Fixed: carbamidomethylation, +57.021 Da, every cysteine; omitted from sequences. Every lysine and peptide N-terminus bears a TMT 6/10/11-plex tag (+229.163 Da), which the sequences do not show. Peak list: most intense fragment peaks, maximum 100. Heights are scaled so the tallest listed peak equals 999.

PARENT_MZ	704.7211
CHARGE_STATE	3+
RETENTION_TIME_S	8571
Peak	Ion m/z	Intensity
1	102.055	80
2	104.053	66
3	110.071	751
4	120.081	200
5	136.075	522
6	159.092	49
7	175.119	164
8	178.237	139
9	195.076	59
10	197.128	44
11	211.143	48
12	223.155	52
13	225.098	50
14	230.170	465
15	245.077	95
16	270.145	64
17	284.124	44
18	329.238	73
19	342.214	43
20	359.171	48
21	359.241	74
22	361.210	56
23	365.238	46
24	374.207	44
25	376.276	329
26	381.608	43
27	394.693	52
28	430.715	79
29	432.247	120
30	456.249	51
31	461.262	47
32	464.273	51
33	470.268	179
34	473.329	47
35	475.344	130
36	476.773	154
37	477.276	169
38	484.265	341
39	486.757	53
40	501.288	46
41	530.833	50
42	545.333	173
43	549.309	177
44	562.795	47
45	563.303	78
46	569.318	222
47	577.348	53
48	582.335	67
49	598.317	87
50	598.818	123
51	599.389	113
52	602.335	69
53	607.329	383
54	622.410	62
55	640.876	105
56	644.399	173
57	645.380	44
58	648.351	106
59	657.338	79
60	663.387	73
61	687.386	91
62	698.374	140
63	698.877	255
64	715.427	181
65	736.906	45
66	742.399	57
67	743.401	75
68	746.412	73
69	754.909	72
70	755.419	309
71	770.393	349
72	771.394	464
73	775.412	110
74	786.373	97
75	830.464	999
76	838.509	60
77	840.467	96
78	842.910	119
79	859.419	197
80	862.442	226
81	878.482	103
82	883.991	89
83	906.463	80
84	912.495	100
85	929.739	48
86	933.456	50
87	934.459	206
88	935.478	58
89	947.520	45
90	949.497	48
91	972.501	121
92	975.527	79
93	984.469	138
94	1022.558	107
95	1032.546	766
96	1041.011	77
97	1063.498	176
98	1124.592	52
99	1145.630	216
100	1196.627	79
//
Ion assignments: 175.119 = y1; 359.241 = y3; 775.412 = y6; 862.442 = y7; 975.527 = y8; 1032.546 = y9; 1145.630 = y10; 361.210 = b1; 432.247 = b2; 545.333 = b3; 644.399 = b4; 830.464 = b6; 484.265 = b7^2; 569.318 = b9^2; 342.214 = y3-NH3; 470.268 = y4-H2O; 102.055 = imm(E); 104.053 = imm(M); 110.071 = imm(H); 159.092 = imm(W); 230.170 = cleaved tag
Candidate sequences:
1) MAIVADHLGLSWTELAR, 0.99
Modified residues: only the fixed ones | Calculated mass: 2111.1400 Da | Intensity explained: 38% | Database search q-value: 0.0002 | Organism: Felis catus | Order taken from the database: A5-D6, W12-E14, L15-A16

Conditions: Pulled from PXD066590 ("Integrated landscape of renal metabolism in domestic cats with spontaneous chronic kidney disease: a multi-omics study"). Species sampled: Felis catus. Sample details: material: kidney medulla. Digestion protease: trypsin. The mass spectrometer used for acquisition was Orbitrap Fusion Lumos.